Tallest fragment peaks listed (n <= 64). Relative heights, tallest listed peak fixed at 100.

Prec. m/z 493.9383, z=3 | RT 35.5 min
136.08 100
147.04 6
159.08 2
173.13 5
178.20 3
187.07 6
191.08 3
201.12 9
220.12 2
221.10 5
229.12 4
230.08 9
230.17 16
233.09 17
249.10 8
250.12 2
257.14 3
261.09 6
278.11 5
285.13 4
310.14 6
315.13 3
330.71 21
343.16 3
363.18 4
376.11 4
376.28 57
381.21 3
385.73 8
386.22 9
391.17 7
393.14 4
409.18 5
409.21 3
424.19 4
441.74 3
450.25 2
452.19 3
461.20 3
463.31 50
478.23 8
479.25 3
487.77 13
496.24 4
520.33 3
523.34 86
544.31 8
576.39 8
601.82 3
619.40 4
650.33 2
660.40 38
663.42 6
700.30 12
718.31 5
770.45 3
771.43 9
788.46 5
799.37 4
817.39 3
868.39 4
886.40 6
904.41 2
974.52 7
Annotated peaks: 230.17 [tag ion], 310.14 [internal PPD], 376.28 [y1], 391.17 [b4-H2O], 409.18 [b4], 409.21 [internal PPDV], 463.31 [y2], 496.24 [internal PPDVS], 576.39 [y3], 663.42 [y4], 700.30 [b7-H2O], 718.31 [b7], 799.37 [b8-H2O], 817.39 [b8], 886.40 [b9-H2O], 904.41 [b9]
Call: EAAHPPDVSISK(tmt)
Reliability: confident, 99%
Not ruled out: none found
Modifications: a TMT 6/10/11-plex tag on K12
Formula: C62[13C]4H107N16[15N]O21
Calculated monoisotopic mass: 1478.7932 Da
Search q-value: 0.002
Taxon: Mus musculus
Order not shown by the fragments: E1-H4, P5-D7

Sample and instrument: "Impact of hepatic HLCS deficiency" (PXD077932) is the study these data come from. The sample was prepared from Mus musculus. Sample details: run type: fraction series; material: liver; genotype: Hlcs floxed; time: 24 h fasted; tmt mix: eGFP-injected control and iCre-injected Hlcs liver knockout; fraction: 10. Cleavage enzyme: trypsin. Peptides were fragmented with HCD and the spectra were recorded on Orbitrap Fusion Lumos.